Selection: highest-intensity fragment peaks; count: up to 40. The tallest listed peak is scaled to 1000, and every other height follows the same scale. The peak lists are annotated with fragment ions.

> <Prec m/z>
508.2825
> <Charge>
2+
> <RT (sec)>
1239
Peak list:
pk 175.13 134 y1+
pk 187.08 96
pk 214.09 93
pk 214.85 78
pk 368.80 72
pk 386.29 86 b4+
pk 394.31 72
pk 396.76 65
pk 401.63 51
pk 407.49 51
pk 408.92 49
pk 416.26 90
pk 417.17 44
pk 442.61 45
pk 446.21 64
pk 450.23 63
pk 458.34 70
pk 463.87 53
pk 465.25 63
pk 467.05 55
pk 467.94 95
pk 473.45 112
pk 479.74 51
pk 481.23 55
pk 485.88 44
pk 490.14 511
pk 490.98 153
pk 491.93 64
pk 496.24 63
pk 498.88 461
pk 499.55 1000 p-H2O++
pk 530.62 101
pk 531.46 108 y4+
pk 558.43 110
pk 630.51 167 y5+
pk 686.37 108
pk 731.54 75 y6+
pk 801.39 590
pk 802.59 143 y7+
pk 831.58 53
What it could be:
  VNATVENIR (0.99)
Modified residues: none | Calculated monoisotopic mass: 1014.5458 Da | Explained intensity: 31% | Bond coverage: 5 of 8 | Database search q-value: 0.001 | Precursor neutral mass: 1014.550 Da

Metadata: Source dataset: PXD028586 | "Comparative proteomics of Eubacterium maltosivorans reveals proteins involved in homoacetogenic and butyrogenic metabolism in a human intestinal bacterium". The biological source of the sample is Eubacterium maltosivorans. Cells harvested at late exponential phase; in-stage-tip preparation with DTT reduction, acrylamide alkylation, on-tip trypsin digestion on C18 membranes; nanoLC-MS/MS on an LTQ-Orbitrap XL. Proteins were digested with trypsin. Fragment ions were generated by CID. Fragments were measured at unit resolution, so match them within 0.5 m/z.